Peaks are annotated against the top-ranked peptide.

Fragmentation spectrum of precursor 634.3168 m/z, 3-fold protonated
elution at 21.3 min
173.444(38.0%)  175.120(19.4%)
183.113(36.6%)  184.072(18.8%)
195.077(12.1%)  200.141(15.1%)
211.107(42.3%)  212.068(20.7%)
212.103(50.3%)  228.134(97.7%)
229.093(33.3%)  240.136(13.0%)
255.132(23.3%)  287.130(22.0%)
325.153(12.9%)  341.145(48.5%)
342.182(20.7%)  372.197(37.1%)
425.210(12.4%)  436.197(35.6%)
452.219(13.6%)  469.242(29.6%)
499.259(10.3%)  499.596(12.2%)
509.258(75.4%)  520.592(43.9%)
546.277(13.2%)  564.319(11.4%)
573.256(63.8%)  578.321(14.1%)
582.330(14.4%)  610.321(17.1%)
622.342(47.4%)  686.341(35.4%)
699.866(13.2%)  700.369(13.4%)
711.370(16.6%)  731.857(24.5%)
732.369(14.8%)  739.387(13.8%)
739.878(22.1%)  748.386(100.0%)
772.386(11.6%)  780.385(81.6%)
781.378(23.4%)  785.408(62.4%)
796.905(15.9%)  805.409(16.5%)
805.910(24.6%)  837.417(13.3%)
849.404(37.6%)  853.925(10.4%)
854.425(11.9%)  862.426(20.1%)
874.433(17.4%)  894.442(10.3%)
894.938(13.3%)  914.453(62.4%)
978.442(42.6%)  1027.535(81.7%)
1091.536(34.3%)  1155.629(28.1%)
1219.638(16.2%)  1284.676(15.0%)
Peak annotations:
175.120,y1 +R
436.197,y3 +NM(ox)
573.256,y4 +H
287.130,y4^2
686.341,y5 +L
849.404,y6 +Y
425.210,y6^2
978.442,y7 +E
1091.536,y8 +L
546.277,y8^2
1219.638,y9 +K
610.321,y9^2
731.857,y11^2 +NE
780.385,y12^2 +P
520.592,y12^3
837.417,y13^2 +N
894.442,y14^2 +N
228.134,b2 +IN
342.182,b3 +N
372.197,y3-64
509.258,y4-64
255.132,y4-64^2
622.342,y5-64
785.408,y6-64
914.453,y7-64
1027.535,y8-64
1155.629,y9-64
578.321,y9-64^2
1284.676,y10-64
699.866,y11-64^2
748.386,y12-64^2
805.409,y13-64^2
862.426,y14-64^2
211.107,b2-17
325.153,b3-17
781.378,b13-18^2
200.141,a2
341.145,internal-PNE
469.242,internal-PNEK
582.330,internal-PNEKL
711.370,internal-PNEKLE
700.369,y11-64^2 iso1
805.910,y13-64^2 iso1
894.938,y14^2 iso1
Best candidate: INNPNEKLEYLHNM(ox)R - almost certain, 99%
Mods: oxidation on M14
Molecular formula: C81H129N25O26S
Monoisotopic mass: 1899.9261 Da
Cleavages seen: 12 of 14
From protein: Glycosyltransferase (CD630_02400, Q18CX6)
Position in protein: 584-598
Protein's organism: Clostridioides difficile
Neutral mass: 1899.929 Da

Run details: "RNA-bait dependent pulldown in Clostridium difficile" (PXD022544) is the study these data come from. Sample: Clostridioides difficile 630. Recorded for this sample: strain: 630; material: cell lysate; extract: RNA-bait pull-down eluate (streptavidin beads). Digestion of the proteins employed trypsin. Spectra were recorded on Orbitrap Fusion using HCD fragmentation.